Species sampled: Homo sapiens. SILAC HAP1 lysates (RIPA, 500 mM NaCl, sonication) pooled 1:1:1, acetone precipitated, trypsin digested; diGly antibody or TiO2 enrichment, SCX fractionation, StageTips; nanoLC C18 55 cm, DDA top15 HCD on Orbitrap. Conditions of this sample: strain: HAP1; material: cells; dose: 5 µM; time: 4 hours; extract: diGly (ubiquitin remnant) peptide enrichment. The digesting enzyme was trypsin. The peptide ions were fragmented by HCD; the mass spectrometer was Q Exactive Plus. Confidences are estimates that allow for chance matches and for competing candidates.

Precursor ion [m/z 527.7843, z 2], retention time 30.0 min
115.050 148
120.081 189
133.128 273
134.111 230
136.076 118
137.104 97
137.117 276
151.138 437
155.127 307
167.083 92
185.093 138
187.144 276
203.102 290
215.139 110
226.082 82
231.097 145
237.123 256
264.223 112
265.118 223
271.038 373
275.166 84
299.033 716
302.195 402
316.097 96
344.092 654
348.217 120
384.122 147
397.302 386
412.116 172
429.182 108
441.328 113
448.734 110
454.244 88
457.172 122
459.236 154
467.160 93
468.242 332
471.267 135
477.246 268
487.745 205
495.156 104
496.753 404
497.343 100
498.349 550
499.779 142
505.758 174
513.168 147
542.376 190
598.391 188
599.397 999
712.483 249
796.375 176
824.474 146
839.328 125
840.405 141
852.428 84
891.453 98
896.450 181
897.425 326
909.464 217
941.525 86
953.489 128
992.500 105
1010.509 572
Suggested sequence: none found